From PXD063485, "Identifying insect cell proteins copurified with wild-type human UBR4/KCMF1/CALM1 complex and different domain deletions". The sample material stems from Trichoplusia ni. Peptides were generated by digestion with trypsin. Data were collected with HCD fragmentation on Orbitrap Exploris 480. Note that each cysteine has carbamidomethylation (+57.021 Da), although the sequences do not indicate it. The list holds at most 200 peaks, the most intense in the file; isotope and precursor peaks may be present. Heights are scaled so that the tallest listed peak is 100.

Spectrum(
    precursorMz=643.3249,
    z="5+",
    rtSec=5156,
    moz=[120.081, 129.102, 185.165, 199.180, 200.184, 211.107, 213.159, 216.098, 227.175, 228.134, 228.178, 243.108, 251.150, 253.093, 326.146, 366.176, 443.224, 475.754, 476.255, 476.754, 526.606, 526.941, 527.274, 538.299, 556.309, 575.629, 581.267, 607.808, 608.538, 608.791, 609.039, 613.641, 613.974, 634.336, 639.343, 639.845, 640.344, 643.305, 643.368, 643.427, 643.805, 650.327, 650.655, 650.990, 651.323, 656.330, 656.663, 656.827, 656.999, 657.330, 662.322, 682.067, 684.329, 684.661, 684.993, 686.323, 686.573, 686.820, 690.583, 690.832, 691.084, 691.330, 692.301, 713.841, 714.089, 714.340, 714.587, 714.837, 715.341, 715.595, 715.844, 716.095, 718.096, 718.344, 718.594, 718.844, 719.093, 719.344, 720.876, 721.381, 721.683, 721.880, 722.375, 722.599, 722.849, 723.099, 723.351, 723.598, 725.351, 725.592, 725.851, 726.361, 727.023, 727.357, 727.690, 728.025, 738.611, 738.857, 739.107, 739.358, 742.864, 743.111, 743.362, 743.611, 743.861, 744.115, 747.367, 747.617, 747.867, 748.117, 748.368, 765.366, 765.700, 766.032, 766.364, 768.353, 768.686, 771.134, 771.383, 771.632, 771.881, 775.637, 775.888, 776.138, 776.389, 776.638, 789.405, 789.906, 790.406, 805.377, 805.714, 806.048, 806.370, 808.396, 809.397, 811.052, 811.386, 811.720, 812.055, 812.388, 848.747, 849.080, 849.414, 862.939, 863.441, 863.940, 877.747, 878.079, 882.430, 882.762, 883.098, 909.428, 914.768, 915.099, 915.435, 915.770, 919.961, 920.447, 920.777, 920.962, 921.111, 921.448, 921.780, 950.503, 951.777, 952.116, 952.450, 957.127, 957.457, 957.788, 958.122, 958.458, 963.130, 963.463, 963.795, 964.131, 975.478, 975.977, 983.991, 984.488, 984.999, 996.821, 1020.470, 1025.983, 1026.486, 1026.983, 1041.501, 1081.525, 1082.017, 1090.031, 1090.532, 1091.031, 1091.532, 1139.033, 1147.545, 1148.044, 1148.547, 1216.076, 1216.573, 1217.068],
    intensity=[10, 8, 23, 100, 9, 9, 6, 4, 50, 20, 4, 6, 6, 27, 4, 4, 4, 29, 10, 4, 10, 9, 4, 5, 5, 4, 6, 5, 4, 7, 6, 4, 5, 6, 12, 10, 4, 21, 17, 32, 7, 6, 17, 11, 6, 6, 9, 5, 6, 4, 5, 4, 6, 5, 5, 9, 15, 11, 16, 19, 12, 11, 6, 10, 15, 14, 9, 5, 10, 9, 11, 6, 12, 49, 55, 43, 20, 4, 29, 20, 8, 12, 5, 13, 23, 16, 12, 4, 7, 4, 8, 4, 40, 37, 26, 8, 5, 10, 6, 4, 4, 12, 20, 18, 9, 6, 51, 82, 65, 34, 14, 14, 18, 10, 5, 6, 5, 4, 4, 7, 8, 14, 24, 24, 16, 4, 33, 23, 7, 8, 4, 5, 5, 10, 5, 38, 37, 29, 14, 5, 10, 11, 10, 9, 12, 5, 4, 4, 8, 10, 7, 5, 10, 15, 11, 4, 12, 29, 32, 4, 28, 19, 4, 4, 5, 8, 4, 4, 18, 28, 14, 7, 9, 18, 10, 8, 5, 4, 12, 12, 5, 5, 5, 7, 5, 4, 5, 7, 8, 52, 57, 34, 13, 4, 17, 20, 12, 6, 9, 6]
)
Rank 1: ILVQNTLHDPDQNFHYVIDCTRRVMK
Posterior probability: 0.99
PTMs: only the fixed ones | Chemical formula: C140H222N42O41S2 | Monoisotopic mass: 3211.6019 Da | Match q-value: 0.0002 | Protein's organism: Trichoplusia ni
Peak labels:
imm F: 120.08
y1-18: 129.10
a2: 199.18
a2 isotope: 200.18
b2: 227.18
b2 isotope: 228.18
internal LHD: 366.18
internal VQNT: 443.22
y7^2: 475.75
y7^2 isotope: 476.26
y7^2 2nd isotope: 476.75
y12^3: 526.61
y12^3 isotope: 526.94
y12^3 2nd isotope: 527.27
y13^3: 575.63
y14^3: 613.64
y14^3 isotope: 613.97
y10^2: 639.34
y10^2 isotope: 639.85
y10^2 2nd isotope: 640.34
y15^3: 656.33
y15^3 isotope: 656.66
y15^3 2nd isotope: 657.00
y15^3 3rd isotope: 657.33
y11^2: 720.88
y11^2 isotope: 721.38
y11^2 2nd isotope: 721.88
y11^2 3rd isotope: 722.38
y17^3: 727.02
y17^3 isotope: 727.36
y17^3 2nd isotope: 727.69
y17^3 3rd isotope: 728.03
y18^3: 765.37
y18^3 isotope: 765.70
y18^3 2nd isotope: 766.03
y18^3 3rd isotope: 766.36
y12^2: 789.41
y12^2 isotope: 789.91
y12^2 2nd isotope: 790.41
y19^3: 811.05
y19^3 isotope: 811.39
y19^3 2nd isotope: 811.72
y19^3 3rd isotope: 812.06
y20^3: 848.75
y20^3 isotope: 849.08
y20^3 2nd isotope: 849.41
y13^2: 862.94
y13^2 isotope: 863.44
y13^2 2nd isotope: 863.94
y21^3: 882.43
y21^3 isotope: 882.76
y21^3 2nd isotope: 883.10
y14^2: 919.96
y22^3: 920.45
y22^3 isotope: 920.78
y22^3 2nd isotope: 921.11
y22^3 3rd isotope: 921.45
y7: 950.50
y23^3: 963.13
y23^3 isotope: 963.46
y23^3 2nd isotope: 963.80
y23^3 3rd isotope: 964.13
y15-17^2: 975.48
y15-17^2 isotope: 975.98
y15^2: 983.99
y15^2 isotope: 984.49
y16^2: 1041.50
y17-17^2: 1081.53
y17-17^2 isotope: 1082.02
y17^2: 1090.03
y17^2 isotope: 1090.53
y17^2 2nd isotope: 1091.03
y17^2 3rd isotope: 1091.53
y18-17^2: 1139.03
y18^2: 1147.55
y18^2 isotope: 1148.04
y18^2 2nd isotope: 1148.55
y19^2: 1216.08
y19^2 isotope: 1216.57
y19^2 2nd isotope: 1217.07